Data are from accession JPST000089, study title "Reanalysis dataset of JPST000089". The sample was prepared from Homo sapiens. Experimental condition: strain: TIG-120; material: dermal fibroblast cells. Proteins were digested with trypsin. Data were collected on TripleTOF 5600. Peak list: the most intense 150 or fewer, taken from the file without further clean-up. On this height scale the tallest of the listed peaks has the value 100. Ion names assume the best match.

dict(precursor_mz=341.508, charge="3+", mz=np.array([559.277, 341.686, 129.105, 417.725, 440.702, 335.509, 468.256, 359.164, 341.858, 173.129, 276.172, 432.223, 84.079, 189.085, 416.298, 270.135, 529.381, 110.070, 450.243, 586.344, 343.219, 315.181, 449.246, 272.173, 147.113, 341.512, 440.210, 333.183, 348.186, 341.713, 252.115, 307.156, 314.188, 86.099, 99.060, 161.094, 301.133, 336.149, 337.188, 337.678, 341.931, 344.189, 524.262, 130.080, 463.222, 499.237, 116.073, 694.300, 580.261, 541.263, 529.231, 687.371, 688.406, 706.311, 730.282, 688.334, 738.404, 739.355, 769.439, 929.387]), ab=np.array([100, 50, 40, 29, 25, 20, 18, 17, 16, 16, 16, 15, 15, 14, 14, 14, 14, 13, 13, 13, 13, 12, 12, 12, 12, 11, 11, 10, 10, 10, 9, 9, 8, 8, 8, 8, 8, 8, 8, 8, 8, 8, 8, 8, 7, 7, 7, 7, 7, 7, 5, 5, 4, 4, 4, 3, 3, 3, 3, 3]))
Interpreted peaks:
y1 147.113
y3 333.183
y5 559.277
y6 687.371
y6^2+ 344.189
y7^2+ 417.725
y8^2+ 468.256
b2 189.085
b3 336.149
y5-H2O 541.263
a2 161.094
p-H2O^3+ 335.509
p^3+ 341.512
Rank 1: STFKPEEGK 99%
Modified residues: none | Formula: C45H71N11O16 | Monoisotopic mass: 1021.5080 Da | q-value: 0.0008